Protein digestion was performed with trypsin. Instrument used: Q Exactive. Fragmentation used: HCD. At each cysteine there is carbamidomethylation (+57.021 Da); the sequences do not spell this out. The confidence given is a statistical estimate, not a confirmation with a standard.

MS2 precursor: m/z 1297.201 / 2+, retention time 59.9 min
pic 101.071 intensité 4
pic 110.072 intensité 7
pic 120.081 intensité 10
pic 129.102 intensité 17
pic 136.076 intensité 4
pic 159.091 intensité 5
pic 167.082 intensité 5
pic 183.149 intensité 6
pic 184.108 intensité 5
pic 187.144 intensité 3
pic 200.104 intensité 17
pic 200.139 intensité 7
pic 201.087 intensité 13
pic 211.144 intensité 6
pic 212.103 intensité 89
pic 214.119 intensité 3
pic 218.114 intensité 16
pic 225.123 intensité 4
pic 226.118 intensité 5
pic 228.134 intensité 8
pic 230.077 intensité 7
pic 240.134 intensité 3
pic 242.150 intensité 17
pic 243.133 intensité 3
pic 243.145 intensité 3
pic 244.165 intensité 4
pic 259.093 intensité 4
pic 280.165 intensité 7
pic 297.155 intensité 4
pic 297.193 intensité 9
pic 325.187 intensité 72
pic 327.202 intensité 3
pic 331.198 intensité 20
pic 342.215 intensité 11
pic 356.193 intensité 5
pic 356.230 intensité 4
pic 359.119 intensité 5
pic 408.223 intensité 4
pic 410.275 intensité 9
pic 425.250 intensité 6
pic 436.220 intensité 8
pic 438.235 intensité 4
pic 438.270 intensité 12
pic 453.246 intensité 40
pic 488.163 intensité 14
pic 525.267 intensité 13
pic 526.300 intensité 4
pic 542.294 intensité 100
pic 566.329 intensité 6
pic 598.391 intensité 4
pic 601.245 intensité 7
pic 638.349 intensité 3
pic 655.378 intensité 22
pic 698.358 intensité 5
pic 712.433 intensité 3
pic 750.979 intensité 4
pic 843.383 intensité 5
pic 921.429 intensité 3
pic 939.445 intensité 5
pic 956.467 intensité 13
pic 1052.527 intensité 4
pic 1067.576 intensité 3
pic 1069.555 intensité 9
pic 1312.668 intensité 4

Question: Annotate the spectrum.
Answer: 542.29: y5; 325.19: internal-LPN; 453.25: internal-PNIQ; 655.38: y6; 331.20: y3; 200.10: y2-H2O; 218.11: y2; 488.16: b4; 201.09: y2-NH3; 525.27: y5-NH3; 956.47: b8; 438.27: internal-LPNI; 1069.56: b9; 230.08: b2; 601.25: b5; 939.45: b8-NH3; 356.19: internal-NIQ; 359.12: b3; 698.36: b13-H2O^2; 843.38: b7; 1052.53: b9-NH3; 101.07: imm. Q; 356.23: internal-LNK; 1312.67: b12; 327.20: internal-GGVL; 214.12: internal-GGV; 638.35: y6-NH3; 1067.58: y11

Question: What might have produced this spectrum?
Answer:
1. NDEELNKLLSGVTIAQGGVLPNIQA (confidence 0.99)

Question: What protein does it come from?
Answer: Histone H2A (BOX15_Mlig008896g1, A0A267E4M0), residues 142 to 166; the same sequence is also encoded elsewhere (other genes: 5).

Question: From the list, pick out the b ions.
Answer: b2, b3, b4, b5, b7, b8, b9 and b12.

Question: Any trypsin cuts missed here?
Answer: The count is 1, after K7.